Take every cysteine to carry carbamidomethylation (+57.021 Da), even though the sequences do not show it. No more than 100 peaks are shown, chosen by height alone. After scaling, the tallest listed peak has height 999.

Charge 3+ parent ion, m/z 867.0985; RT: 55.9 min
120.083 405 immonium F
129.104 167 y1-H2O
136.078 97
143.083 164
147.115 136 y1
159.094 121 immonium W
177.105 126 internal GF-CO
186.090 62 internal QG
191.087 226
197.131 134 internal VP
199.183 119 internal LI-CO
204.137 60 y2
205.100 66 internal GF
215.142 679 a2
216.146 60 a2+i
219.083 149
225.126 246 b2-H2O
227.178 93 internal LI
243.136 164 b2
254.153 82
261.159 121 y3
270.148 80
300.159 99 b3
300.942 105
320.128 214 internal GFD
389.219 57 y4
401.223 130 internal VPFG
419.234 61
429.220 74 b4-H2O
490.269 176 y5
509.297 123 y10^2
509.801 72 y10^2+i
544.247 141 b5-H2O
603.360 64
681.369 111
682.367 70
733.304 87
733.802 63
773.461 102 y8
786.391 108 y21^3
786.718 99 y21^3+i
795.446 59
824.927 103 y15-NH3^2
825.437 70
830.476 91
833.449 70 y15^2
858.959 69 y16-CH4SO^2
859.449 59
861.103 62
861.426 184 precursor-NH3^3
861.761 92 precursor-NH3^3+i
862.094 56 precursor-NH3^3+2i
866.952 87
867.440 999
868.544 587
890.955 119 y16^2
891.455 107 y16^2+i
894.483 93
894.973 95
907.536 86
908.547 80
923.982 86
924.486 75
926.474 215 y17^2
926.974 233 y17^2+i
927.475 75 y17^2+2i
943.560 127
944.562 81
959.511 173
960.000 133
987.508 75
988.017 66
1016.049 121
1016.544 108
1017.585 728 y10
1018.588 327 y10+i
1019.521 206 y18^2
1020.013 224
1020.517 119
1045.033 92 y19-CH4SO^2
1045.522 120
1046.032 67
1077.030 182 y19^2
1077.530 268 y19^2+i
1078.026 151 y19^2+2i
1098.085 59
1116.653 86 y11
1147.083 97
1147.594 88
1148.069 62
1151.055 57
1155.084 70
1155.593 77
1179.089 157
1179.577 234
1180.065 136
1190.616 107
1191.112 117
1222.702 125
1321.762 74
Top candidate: ELGFDWADQM[Oxidation]HHVPFGLITQGGK
Confidence: 99%
Mods: oxidation on M10 | Theoretical neutral mass: 2598.2325 Da | Cleavages seen: 15 of 22 | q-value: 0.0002 | Neutral mass: 2598.274 Da | Order not shown by the fragments: E1-L2, Q9-H12, P14-F15, G16-I18

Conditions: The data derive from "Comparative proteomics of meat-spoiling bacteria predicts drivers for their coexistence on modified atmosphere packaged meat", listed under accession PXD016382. Recorded for this sample: material: bacterial cells; medium: meat simulation medium; time: exponential growth phase. Cleavage enzyme: trypsin. Fragment spectra were generated by HCD and measured on Q Exactive HF-X.